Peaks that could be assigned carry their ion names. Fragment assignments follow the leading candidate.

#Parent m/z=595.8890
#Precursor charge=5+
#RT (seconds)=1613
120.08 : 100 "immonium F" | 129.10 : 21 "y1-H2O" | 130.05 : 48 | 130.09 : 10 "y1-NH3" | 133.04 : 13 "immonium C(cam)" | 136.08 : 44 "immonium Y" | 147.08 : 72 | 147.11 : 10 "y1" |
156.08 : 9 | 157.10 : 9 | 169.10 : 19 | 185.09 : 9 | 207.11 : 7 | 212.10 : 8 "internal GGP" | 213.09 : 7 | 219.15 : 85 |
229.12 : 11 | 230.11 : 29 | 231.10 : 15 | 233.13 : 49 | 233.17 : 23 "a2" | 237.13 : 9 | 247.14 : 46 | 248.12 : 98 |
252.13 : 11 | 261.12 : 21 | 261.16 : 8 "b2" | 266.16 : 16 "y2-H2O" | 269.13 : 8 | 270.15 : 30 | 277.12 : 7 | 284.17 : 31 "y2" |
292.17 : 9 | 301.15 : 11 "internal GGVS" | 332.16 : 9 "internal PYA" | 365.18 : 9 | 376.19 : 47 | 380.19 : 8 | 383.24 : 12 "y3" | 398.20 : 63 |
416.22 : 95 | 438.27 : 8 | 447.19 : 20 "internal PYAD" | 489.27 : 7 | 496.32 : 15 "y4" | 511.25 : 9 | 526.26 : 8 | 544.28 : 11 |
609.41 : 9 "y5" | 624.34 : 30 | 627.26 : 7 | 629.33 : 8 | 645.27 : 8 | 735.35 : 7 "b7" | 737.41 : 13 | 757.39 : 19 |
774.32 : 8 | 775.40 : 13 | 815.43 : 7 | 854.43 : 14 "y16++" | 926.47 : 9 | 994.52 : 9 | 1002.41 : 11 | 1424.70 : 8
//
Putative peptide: FLC[Carbamidomethyl]TGGVSPYADPNTC[Carbamidomethyl]RGDSGGPLIVHK - 0.90
Modified residues: carbamidomethylation on C3 and carbamidomethylation on C16
Molecular formula: C128H199N37O41S2
Error: +0.7 ppm
Explained intensity: 27%
Backbone bonds with an ion: 8 of 27
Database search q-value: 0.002
Protein match: Complement factor B (CFB, P00751)
Protein positions: 680-707
Organism: Homo sapiens

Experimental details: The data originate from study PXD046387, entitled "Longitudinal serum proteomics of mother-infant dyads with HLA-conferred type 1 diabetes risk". The sample under study is from Homo sapiens. Serum diluted in 8 M urea, reduced (DTT), alkylated (IAA), trypsin digested, SepPak desalted; 500 ng on EASY-nLC 1200 with 40 cm C18 column, Q Exactive HF, data-dependent top-15 HCD. Conditions of this sample: material: serum; clinical group: HLA-conferred type 1 diabetes risk; time: time of delivery. Digestion of the proteins employed trypsin. Note that the data were acquired on Q Exactive HF with HCD fragmentation.